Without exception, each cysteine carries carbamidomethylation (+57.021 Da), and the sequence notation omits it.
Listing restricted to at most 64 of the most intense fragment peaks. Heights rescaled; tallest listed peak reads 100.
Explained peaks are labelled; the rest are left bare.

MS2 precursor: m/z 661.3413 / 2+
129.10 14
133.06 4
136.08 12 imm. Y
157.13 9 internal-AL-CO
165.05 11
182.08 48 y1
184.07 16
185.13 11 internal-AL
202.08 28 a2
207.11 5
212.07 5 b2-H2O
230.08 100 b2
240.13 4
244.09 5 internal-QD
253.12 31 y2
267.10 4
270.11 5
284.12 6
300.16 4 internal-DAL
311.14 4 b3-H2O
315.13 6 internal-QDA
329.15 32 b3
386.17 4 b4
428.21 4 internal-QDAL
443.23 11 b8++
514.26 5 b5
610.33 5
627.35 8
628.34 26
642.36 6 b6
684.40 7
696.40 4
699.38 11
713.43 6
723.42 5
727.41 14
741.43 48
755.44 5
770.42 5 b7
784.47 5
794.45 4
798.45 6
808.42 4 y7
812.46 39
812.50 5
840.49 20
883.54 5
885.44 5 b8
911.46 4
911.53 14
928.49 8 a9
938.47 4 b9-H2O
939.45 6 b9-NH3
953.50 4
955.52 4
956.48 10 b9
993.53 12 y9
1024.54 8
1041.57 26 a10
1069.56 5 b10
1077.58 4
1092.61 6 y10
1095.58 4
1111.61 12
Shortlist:
1) NDVGKKQDALAY: 0.99
Matched intensity: 55%
Bond coverage: 10 of 11
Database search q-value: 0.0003
Taxon: Caenorhabditis elegans
Precursor neutral mass: 1320.668 Da

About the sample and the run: In terms of species, the sample is from Caenorhabditis elegans. Meiotic nuclei isolated from young adults; anti-HA immunoprecipitation of SYP-4::HA, SDS-PAGE, in-gel trypsin or chymotrypsin digestion; nanoLC C18 (HSS T3) coupled to Orbitrap Fusion Lumos, positive mode, data-dependent MS/MS; Mascot search with phospho (STY). The sample: strain: syp-4::ha(ie29); gfp::cosa-1(meIs8); genotype: HA-tagged SYP-4, GFP-tagged COSA-1; material: meiotic nuclei from germline; time: young adult (48 hours after L1); medium: peptone-enriched nematode growth medium with E. coli OP50; treatment: bait: anti-HA antibody (SYP-4::HA); extract: anti-HA immunoprecipitation, in-gel digestion. Protein digestion was performed with chymotrypsin.